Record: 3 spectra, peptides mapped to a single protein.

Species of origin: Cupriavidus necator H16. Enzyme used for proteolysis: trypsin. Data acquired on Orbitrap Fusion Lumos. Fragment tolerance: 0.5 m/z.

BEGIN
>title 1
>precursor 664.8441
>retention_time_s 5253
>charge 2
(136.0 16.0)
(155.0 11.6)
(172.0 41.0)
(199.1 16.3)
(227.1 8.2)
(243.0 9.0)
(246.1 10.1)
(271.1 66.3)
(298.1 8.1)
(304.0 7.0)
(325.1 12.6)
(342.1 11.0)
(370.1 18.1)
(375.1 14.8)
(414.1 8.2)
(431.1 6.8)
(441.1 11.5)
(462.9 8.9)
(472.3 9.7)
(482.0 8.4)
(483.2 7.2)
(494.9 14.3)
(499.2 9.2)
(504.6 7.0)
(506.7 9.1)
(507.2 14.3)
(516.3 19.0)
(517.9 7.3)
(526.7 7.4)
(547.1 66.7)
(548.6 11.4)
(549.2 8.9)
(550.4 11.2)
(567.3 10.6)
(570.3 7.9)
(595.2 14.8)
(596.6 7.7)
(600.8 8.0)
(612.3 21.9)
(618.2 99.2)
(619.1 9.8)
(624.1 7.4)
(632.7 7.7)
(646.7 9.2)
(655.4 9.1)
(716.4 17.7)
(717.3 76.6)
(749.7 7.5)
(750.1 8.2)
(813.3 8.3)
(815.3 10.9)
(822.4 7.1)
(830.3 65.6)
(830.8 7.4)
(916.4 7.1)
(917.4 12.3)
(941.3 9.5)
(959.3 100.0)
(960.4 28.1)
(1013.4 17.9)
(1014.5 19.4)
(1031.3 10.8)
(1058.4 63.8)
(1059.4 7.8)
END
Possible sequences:
- GNVVELVAGDEAR [0.99]
Annotated peaks:
- y2, 246.1
- y3, 375.1
- y5, 547.1
- y6, 618.2
- y7, 717.3
- y8, 830.3
- y9, 959.3
- y10, 1058.4
- b2, 172.0
- b3, 271.1
- b4, 370.1
- b5, 499.2
- b6, 612.3
- y11-H2O++, 570.3
- b2-NH3, 155.0
- b6-NH3, 595.2
- b9-NH3, 822.4
- a3, 243.0
- a4, 342.1
- y6 M+1, 619.1
- y9 M+1, 960.4
- y10 M+1, 1059.4

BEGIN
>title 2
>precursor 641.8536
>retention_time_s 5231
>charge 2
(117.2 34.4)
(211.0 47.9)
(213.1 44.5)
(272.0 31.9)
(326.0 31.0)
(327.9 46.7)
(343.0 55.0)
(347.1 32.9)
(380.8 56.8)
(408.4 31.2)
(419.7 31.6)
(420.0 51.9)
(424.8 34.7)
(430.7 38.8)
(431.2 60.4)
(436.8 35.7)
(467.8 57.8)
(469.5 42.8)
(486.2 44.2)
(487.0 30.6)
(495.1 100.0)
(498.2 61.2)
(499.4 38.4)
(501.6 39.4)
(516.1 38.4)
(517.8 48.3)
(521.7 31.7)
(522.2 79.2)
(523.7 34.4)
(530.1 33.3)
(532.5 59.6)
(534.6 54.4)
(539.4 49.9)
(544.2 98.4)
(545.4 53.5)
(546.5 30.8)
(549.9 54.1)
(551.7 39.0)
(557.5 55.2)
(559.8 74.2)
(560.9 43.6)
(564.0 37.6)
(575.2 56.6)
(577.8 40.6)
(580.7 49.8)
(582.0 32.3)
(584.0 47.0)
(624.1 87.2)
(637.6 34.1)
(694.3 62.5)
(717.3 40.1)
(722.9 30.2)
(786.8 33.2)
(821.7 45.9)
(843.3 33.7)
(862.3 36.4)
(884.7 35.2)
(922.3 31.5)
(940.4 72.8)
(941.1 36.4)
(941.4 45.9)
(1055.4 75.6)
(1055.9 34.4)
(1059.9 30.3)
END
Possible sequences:
- VQDPAIDLNGIK [0.98]
Annotated peaks:
- y4, 431.2
- y5, 544.2
- y8, 843.3
- y9, 940.4
- y10, 1055.4
- b3, 343.0
- b6, 624.1
- b2-NH3, 211.0
- b3-NH3, 326.0

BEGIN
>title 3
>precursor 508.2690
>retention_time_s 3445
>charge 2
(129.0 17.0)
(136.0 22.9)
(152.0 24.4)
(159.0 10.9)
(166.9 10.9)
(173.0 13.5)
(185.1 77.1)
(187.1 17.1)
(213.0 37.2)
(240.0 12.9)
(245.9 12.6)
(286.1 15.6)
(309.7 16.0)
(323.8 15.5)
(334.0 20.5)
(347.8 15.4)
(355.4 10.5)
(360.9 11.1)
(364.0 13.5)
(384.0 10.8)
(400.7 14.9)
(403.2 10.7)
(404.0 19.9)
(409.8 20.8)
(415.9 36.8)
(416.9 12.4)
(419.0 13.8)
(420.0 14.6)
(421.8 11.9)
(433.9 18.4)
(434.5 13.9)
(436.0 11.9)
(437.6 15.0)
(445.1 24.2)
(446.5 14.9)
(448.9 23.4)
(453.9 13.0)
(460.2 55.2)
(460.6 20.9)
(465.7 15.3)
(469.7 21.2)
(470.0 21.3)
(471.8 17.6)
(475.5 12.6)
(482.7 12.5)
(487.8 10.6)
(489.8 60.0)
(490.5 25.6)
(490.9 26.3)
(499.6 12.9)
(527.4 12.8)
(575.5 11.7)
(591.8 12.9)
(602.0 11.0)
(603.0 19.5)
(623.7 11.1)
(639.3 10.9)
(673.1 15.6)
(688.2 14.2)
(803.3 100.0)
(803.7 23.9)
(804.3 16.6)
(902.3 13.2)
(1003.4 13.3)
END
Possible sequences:
- IVDIDPESK [0.98]
Annotated peaks:
- y4, 460.2
- y6, 688.2
- y7, 803.3
- y8, 902.3
- b2, 213.0
- y1-H2O, 129.0
- a2, 185.1

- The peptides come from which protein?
  DUF5666 domain-containing protein (H16_A0496, Q0KEC5).

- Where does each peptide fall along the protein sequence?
  IVDIDPESK (44-52), GNVVELVAGDEAR (61-73), VQDPAIDLNGIK (160-171).

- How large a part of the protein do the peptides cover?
  In residues: 34 of 197, or 17%.